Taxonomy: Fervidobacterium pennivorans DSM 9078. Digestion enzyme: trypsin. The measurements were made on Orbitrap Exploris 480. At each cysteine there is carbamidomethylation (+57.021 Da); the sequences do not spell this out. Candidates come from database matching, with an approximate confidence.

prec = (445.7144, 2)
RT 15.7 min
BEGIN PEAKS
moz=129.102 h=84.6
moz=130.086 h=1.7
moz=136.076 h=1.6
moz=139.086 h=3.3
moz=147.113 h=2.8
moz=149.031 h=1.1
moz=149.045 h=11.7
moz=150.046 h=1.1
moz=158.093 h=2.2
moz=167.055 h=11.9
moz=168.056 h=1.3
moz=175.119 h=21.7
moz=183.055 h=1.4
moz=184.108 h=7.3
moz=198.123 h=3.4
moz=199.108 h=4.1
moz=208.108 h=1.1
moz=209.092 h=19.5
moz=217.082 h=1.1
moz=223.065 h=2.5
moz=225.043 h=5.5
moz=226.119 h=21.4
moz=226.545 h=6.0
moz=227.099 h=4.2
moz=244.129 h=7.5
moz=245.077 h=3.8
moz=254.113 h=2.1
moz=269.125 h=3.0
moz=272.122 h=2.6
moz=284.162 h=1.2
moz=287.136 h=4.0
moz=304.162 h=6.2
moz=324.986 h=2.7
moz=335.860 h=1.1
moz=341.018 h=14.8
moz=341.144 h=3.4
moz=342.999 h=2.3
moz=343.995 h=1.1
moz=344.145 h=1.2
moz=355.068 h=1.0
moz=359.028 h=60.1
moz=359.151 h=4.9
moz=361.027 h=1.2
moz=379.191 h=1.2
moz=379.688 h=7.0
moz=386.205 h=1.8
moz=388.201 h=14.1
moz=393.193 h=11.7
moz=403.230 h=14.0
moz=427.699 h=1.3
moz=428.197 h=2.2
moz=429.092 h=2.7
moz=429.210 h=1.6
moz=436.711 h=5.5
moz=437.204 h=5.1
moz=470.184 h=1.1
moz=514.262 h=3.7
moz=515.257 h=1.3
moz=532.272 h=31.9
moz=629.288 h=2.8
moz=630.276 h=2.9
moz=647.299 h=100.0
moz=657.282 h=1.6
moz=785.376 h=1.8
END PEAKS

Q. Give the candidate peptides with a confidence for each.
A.
1. DKDEVER (confidence 99%)

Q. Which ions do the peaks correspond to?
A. 175.119 = y(1) | 304.162 = y(2) | 403.230 = y(3) | 532.272 = y(4) | 647.299 = y(5) | 388.201 = y(6)++ | 244.129 = b(2) | 158.093 = y(1)-NH3 | 287.136 = y(2)-NH3 | 386.205 = y(3)-NH3 | 514.262 = y(4)-H2O | 629.288 = y(5)-H2O | 630.276 = y(5)-NH3 | 379.191 = y(6)-H2O++ | 379.688 = y(6)-NH3++ | 226.119 = b(2)-H2O | 227.099 = b(2)-NH3 | 341.144 = b(3)-H2O | 470.184 = b(4)-H2O | 436.711 = parent-H2O++ | 437.204 = parent-NH3++ | 217.082 = int. DE-CO | 245.077 = int. DE | 344.145 = int. DEV

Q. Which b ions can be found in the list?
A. b2.

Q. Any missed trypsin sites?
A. n = 1; after K2.

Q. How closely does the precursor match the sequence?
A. We calculate m/z 445.7143, so the error is +0.1 ppm.

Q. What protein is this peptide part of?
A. Elongation factor Tu (tuf, H9UD99), residues 287 to 293.